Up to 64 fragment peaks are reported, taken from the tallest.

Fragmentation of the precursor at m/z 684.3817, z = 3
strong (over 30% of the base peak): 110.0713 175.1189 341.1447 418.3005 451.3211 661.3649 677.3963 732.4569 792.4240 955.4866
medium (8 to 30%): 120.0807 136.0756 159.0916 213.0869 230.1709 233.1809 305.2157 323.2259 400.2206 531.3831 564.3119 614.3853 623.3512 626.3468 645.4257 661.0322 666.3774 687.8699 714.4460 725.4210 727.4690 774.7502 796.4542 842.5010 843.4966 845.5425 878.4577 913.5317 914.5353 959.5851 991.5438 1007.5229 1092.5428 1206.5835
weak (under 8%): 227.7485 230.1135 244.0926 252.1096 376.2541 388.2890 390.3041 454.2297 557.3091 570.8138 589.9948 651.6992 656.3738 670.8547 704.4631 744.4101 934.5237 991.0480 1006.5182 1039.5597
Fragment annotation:
y1 +R	175.1189
y4 +FIE	564.3119
y5 +L	677.3963
y6 +D	792.4240
y7 +Y	955.4866
y8 +H	1092.5428
y9 +N	1206.5835
b1 +[TMTpro]-L	418.3005
b2 +I	531.3831
b3 +N	645.4257
b4 +S	732.4569
b5 +I	845.5425
b6 +N	959.5851
b9++ +HYD	687.8699
b10++ +L	744.4101
y3-NH3	400.2206
b4-H2O	714.4460
a1	390.3041
a4	704.4631
internal NH	252.1096
Imm-H	110.0713
Imm-F	120.0807
Imm-Y	136.0756
intact tag	305.2157
Matches:
  [TMTpro]-LINSINHYDLFIER (very high, 99%)
Calculated monoisotopic mass: 2050.1172 Da
Intensity explained: 53%
Cleavages seen: 11 of 13
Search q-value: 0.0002
Protein: Cytosolic 5'-nucleotidase 1A (NT5C1A, Q9BXI3)
Protein positions: 137-150
Order not shown by the fragments: F11-E13

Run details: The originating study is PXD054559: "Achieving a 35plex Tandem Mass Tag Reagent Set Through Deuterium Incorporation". Organism(s): Homo sapiens. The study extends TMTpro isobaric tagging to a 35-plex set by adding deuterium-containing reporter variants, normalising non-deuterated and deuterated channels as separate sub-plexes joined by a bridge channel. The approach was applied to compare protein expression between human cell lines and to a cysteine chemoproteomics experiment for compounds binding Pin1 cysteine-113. Conditions of this sample: material: cells. Proteolysis: trypsin. Dissociation method: HCD.